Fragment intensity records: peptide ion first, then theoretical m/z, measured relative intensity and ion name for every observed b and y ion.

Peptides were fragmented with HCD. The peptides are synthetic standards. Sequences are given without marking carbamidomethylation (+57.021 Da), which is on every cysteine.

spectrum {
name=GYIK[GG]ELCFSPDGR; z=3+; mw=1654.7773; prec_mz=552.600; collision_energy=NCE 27
moz 175.119; h 70; ann y1
moz 221.092; h 250; ann b2
moz 222.614; h 190; ann y4^2
moz 232.140; h 280; ann y2
moz 266.130; h 120; ann y5^2
moz 334.176; h 80; ann b3
moz 339.664; h 20; ann y6^2
moz 347.167; h 60; ann y3
moz 409.724; h 20; ann b6^2
moz 419.679; h 100; ann y7^2
moz 444.220; h 999; ann y4
moz 476.221; h 30; ann y8^2
moz 531.252; h 689; ann y5
moz 576.314; h 70; ann b4
moz 661.812; h 619; ann y10^2
moz 678.321; h 639; ann y6
moz 705.357; h 100; ann b5
moz 718.354; h 450; ann y11^2
moz 818.441; h 130; ann b6
moz 838.351; h 270; ann y7
moz 951.435; h 140; ann y8
moz 978.471; h 110; ann b7
moz 1080.478; h 140; ann y9
moz 1125.540; h 30; ann b8
}

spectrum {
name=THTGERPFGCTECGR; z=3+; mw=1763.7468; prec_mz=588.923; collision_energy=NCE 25
moz 239.114; h 317; ann b2
moz 340.162; h 49; ann b3
moz 713.304; h 268; ann y12^2
moz 763.827; h 999; ann y13^2
}

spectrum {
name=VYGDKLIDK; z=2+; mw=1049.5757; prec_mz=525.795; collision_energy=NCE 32
moz 147.113; h 140; ann y1
moz 262.140; h 150; ann y2
moz 263.139; h 160; ann b2
moz 320.160; h 20; ann b3
moz 375.224; h 90; ann y3
moz 394.729; h 110; ann y7^2
moz 395.229; h 40; ann b7^2
moz 435.187; h 30; ann b4
moz 476.261; h 809; ann y8^2
moz 488.308; h 90; ann y4
moz 563.282; h 20; ann b5
moz 616.403; h 140; ann y5
moz 676.366; h 60; ann b6
moz 731.430; h 60; ann y6
moz 788.451; h 999; ann y7
moz 789.451; h 350; ann b7
moz 904.477; h 60; ann b8
moz 951.515; h 390; ann y8
}

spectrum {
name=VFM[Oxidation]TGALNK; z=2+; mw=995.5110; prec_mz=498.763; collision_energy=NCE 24
moz 147.113; h 40; ann y1
moz 247.144; h 370; ann b2
moz 261.156; h 90; ann y2
moz 374.240; h 50; ann y3
moz 375.694; h 120; ann y7^2
moz 394.180; h 130; ann b3
moz 445.277; h 30; ann y4
moz 449.229; h 579; ann y8^2
moz 495.227; h 30; ann b4
moz 502.298; h 200; ann y5
moz 603.346; h 549; ann y6
moz 623.286; h 20; ann b6
moz 736.370; h 10; ann b7
moz 750.381; h 999; ann y7
moz 850.413; h 10; ann b8
moz 897.450; h 240; ann y8
}